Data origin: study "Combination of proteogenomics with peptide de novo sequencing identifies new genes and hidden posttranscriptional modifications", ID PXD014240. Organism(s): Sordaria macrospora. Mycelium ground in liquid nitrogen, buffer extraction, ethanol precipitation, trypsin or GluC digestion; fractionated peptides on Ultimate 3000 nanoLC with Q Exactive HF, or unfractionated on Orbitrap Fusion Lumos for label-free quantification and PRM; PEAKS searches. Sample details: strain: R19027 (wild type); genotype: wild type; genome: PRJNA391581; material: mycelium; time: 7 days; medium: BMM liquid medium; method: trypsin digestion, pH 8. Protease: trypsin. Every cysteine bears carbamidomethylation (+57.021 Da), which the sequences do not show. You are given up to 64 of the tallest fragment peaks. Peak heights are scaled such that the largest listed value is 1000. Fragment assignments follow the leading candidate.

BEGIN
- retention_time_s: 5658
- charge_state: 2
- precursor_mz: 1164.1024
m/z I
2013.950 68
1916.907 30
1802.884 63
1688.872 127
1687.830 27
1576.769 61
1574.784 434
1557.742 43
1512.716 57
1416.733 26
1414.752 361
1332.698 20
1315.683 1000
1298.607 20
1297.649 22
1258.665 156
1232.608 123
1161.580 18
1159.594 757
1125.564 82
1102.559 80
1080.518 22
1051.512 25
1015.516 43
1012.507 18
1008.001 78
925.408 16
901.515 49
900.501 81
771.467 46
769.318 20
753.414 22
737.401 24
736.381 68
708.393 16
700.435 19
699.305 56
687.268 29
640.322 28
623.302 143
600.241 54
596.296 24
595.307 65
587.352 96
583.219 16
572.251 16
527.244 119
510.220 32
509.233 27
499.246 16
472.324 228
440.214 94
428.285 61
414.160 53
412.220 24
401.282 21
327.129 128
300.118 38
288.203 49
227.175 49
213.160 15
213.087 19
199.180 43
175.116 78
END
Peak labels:
| m/z | ion |
|---|---|
| 175.116 | y1 |
| 288.203 | y2 |
| 401.282 | y3 |
| 472.324 | y4 |
| 587.352 | y5 |
| 700.435 | y6 |
| 771.467 | y7 |
| 900.501 | y8 |
| 1102.559 | y10 |
| 1159.594 | y11 |
| 1258.665 | y12 |
| 1315.683 | y13 |
| 1414.752 | y14 |
| 1574.784 | y15 |
| 227.175 | b2 |
| 640.322 | b6 |
| 753.414 | b7 |
| 1012.507 | b9 |
| 1557.742 | y15-NH3 |
| 623.302 | b6-NH3 |
| 736.381 | b7-NH3 |
| 1051.512 | b10-H2O |
| 199.180 | a2 |
| 213.087 | int. PD |
| 300.118 | int. SPD |
| 327.129 | int. PDN |
| 414.160 | int. SPDN |
| 440.214 | int. PDNL |
| 600.241 | int. PDNLC |
Interpretation: LLSPDNLCVGVGSDEAIDALLR
Conf.: 99%
Alternative assignments: none found
Theoretical neutral mass: 2326.1839 Da